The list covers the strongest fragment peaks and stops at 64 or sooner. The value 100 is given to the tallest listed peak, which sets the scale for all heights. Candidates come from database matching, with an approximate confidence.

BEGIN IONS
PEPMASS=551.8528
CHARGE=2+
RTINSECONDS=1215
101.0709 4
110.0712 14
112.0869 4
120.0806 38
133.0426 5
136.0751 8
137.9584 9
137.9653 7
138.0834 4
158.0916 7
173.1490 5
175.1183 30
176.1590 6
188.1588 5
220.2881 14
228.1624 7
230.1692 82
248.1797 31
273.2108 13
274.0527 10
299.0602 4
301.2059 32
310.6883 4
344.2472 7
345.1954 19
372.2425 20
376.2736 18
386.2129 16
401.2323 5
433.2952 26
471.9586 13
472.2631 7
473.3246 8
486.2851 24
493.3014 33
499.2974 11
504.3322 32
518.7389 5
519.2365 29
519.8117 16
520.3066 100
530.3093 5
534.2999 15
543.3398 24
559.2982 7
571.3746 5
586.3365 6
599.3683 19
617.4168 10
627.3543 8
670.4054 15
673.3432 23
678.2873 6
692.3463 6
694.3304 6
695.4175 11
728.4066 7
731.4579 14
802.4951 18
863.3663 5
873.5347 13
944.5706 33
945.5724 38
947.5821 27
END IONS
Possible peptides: {"(tmt)-AANLAGK(tmt)": 0.99}
Mods: a TMT 6/10/11-plex tag on the N-terminus and a TMT 6/10/11-plex tag on K7; Molecular formula: C43[13C]8H89N11[15N]2O13; Precursor error: -0.1 ppm; Bonds covered: 6 of 6; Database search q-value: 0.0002; Protein's organism: Oceanidesulfovibrio marinus; Neutral mass: 1101.691 Da; Residues the ladder does not order: none
Explained peaks:
376.2736  y1
433.2952  y2
504.3322  y3
617.4168  y4
731.4579  y5
802.4951  y6
301.2059  b1
372.2425  b2
486.2851  b3
599.3683  b4
670.4054  b5
273.2108  a1
344.2472  a2
571.3746  a4
543.3398  parent-NH3 2+
230.1692  intact tag

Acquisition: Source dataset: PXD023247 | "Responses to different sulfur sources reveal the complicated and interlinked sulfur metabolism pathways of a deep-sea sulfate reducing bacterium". Species of origin: Oceanidesulfovibrio marinus. Digestion enzyme: trypsin. Instrument used: Q Exactive Plus. Fragmentation used: HCD.